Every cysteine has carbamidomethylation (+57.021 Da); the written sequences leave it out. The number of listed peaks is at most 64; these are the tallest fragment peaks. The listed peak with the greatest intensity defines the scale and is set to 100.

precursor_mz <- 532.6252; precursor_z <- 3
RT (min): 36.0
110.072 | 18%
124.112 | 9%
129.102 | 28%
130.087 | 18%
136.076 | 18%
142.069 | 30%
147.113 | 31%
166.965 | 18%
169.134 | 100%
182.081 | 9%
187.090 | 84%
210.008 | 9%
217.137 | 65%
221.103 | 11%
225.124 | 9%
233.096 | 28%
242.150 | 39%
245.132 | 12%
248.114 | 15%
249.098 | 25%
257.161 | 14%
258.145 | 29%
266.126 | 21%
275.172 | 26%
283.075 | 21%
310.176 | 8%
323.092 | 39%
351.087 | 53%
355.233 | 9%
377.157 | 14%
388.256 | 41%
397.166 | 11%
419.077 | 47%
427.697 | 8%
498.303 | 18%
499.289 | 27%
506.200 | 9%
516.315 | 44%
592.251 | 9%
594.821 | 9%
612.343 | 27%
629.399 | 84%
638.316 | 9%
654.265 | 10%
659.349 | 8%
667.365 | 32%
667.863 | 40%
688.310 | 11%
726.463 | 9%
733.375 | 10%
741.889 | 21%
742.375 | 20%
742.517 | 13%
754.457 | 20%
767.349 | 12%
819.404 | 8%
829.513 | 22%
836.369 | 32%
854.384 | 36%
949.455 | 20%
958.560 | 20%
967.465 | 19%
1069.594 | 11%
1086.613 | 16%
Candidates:
- LMQHQESIIQLQK [firm, 99%]
PTMs: none
Formula: C69H118N20O21S
Theoretical neutral mass: 1594.8501 Da
Mass error: +2.3 ppm
Explained intensity: 56%
Cleavages seen: 12 of 12
Species: Homo sapiens
Neutral mass: 1594.854 Da
Order taken from the database: none
Assignments: [(110.072, "imm. H"), (129.102, "y(1)-H2O"), (130.087, "y(1)-NH3"), (147.113, "y(1)"), (217.137, "a(2)"), (242.150, "int. IQ"), (245.132, "b(2)"), (257.161, "y(2)-H2O"), (258.145, "y(2)-NH3"), (266.126, "int. QH"), (275.172, "y(2)"), (355.233, "int. IIQ"), (388.256, "y(3)"), (397.166, "int. MQH"), (427.697, "b(7)++"), (498.303, "y(4)-H2O"), (499.289, "y(4)-NH3"), (516.315, "y(4)"), (612.343, "y(10)++"), (629.399, "y(5)"), (638.316, "b(5)"), (667.365, "y(11)-H2O++"), (667.863, "y(11)-NH3++"), (733.375, "y(12)-NH3++"), (741.889, "y(12)++"), (767.349, "b(6)"), (829.513, "y(7)"), (836.369, "b(7)-H2O"), (854.384, "b(7)"), (949.455, "b(8)-H2O"), (958.560, "y(8)"), (967.465, "b(8)"), (1069.594, "y(9)-NH3"), (1086.613, "y(9)")]

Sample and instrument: Organism: Homo sapiens. Tandem mass spectra were obtained by HCD.